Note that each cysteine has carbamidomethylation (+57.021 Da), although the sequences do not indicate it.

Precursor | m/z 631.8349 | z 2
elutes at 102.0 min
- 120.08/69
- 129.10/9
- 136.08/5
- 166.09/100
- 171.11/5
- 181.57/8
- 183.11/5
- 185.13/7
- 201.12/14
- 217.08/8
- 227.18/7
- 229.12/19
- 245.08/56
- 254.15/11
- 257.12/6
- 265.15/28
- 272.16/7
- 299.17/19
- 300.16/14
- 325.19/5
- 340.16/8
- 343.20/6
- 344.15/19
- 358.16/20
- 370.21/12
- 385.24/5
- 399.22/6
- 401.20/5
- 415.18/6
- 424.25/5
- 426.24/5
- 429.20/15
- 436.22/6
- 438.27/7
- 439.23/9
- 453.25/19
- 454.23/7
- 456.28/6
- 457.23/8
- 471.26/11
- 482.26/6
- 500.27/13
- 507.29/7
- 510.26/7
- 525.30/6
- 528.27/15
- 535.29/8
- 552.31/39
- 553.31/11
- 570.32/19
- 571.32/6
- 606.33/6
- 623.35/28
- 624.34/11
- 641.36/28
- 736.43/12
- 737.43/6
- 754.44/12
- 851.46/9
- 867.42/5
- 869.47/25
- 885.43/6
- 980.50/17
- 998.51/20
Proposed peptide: LGQATVALDEVF
Certainty: very strong, 99%
PTMs: none; Molecular formula: C57H91N13O19; Calculated mass: 1261.6554 Da; Precursor error: -0.1 ppm; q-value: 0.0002; Species: Homo sapiens; Measured neutral mass: 1261.655 Da
Fragment assignments:
mz,ion
120.08,immonium F
166.09,y_1
171.11,b_2
183.11,int. TV-18
185.13,int. AL
201.12,int. TV
217.08,int. DE-28
229.12,int. LD
245.08,int. DE
254.15,int. ATV-18
257.12,int. GQA
265.15,y_2
272.16,int. ATV
299.17,b_3
300.16,int. ALD
343.20,int. ATVA
344.15,int. DEV
358.16,int. LDE
370.21,b_4
385.24,int. TVAL
399.22,int. VALD
429.20,int. ALDE
453.25,b_5-18
454.23,b_5-17
457.23,int. LDEV
471.26,b_5
552.31,b_6-18
570.32,b_6
623.35,b_7-18
641.36,b_7
736.43,b_8-18
754.44,b_8
851.46,b_9-18
869.47,b_9
980.50,b_10-18
998.51,b_10

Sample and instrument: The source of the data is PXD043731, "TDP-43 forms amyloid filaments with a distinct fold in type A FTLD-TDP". Taxon: Homo sapiens. The proteins were cleaved with chymotrypsin. The instrument in this experiment was Orbitrap Eclipse; ions were fragmented by HCD.